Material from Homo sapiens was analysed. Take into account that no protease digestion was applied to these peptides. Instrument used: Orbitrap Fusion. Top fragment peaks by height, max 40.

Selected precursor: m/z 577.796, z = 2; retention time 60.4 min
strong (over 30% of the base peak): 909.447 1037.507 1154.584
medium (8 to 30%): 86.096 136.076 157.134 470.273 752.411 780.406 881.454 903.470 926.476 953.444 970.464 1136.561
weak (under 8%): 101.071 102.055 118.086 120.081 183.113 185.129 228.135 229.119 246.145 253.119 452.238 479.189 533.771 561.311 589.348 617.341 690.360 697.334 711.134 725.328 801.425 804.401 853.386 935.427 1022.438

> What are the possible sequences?
1) ALERFYEQV - confident

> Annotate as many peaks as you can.
86.096,immonium L/I
101.071,immonium Q
102.055,immonium E
118.086,y1
120.081,immonium F
136.076,immonium Y
157.134,a2
185.129,b2
228.135,y2-H2O
229.119,y2-NH3
246.145,y2
470.273,b4
589.348,a5
617.341,b5
752.411,a6
780.406,b6
881.454,a7
909.447,b7
953.444,y7-NH3
970.464,y7
1037.507,b8
1154.584,parent

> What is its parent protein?
Protein pelota homolog (PELO, Q9BRX2), residues 181 to 189.

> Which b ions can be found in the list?
b2, b4, b5, b6, b7 and b8.

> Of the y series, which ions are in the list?
y1, y2 and y7.